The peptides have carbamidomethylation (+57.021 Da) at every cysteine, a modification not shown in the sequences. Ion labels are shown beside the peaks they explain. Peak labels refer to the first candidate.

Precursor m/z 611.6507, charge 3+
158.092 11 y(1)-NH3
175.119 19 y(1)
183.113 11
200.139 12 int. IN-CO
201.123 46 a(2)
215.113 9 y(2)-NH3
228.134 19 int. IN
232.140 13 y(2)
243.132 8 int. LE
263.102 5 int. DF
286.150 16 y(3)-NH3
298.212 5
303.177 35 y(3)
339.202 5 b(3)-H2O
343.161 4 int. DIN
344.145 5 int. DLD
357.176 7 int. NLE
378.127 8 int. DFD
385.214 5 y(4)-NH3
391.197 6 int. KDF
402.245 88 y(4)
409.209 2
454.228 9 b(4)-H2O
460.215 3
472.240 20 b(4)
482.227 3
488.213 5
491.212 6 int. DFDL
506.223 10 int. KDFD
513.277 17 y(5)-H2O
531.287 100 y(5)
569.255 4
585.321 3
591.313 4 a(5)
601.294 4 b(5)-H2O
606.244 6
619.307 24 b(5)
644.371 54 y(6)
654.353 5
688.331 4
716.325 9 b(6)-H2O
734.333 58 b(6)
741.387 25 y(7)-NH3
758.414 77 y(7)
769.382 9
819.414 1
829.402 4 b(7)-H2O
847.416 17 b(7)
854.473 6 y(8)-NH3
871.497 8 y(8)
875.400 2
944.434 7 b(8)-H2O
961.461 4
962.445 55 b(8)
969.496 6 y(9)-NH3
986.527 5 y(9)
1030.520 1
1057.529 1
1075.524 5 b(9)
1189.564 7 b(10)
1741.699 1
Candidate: DLKDFDLDINLEVAGR - 99%
Modifications: none
Elemental formula: C80H129N21O28
Monoisotopic mass: 1831.9316 Da
Error: -0.7 ppm
Explained intensity: 92%
Precursor neutral mass: 1831.930 Da
Stretches of unproven order: D1-D4

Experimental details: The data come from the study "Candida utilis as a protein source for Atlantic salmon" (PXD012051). Organism(s): Salmo salar. Conditions of this sample: material: blood plasma. Protease used: trypsin. Data acquired on Q Exactive.